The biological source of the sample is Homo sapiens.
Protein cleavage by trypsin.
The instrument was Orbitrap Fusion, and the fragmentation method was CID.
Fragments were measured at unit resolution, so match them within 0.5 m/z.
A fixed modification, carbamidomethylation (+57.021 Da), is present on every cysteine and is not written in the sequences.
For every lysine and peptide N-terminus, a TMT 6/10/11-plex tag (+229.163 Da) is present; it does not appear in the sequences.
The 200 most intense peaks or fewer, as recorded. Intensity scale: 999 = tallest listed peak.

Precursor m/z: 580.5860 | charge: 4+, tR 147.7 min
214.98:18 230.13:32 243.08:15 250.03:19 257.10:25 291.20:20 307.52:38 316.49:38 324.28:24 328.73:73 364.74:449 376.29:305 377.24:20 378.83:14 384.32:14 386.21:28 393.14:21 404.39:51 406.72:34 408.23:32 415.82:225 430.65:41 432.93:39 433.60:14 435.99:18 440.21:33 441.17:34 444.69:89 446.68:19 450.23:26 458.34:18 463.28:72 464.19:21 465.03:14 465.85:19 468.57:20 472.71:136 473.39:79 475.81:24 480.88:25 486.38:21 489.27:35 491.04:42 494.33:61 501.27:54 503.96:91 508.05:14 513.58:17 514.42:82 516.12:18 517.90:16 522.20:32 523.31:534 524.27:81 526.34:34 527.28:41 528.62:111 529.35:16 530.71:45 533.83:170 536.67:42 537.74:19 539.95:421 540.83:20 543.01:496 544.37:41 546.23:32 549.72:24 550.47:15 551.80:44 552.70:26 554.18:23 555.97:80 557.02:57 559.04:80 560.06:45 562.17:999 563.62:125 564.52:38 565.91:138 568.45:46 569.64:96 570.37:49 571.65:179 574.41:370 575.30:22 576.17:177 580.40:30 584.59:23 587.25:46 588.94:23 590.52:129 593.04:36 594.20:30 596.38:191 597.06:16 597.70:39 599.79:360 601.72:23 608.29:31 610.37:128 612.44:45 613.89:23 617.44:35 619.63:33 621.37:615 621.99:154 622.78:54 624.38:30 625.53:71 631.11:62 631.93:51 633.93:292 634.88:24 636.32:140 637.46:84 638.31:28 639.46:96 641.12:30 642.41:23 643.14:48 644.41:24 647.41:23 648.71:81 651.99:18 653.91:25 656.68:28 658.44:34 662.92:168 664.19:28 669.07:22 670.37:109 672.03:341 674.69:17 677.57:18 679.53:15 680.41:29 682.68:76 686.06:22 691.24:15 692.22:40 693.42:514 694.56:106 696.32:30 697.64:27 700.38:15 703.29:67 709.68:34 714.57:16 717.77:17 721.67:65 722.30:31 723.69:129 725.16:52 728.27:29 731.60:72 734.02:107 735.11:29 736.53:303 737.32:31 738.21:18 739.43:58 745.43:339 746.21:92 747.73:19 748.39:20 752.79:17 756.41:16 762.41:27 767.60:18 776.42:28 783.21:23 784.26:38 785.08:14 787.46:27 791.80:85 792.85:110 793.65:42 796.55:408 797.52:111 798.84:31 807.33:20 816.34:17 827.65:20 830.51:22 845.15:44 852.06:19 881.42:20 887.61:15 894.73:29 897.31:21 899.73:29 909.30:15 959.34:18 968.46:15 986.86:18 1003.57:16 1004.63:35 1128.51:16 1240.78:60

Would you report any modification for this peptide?
The answer is no.

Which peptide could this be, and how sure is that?
LRNDSVIVDTFHGLFK (secure, 99%)

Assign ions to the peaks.
* 364.74 = b4 2+
* 376.29 = y1
* 377.24 = y1 iso1
* 415.82 = y5 2+
* 514.42 = b7 2+
* 523.31 = y2
* 524.27 = y2 iso1
* 539.95 = y7 2+
* 543.01 = b12 3+
* 562.17 = b13 3+
* 563.62 = b8 2+ or y13-H2O 3+
* 569.64 = y13 3+
* 576.17 = precursor-H2O 4+
* 596.38 = b3-NH3
* 599.79 = b14 3+
* 621.37 = b9 2+
* 636.32 = y3
* 662.92 = b10-H2O 2+
* 672.03 = b10 2+
* 693.42 = y4
* 694.56 = y4 iso1
* 736.53 = b11-H2O 2+
* 745.43 = b11 2+
* 796.55 = y12 2+
* 830.51 = y5

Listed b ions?
b4, b7, b9, b10, b11, b12, b13 and b14.

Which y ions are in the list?
y1, y2, y3, y4, y5, y7, y12 and y13.

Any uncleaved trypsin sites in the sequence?
1 left uncut: after R2.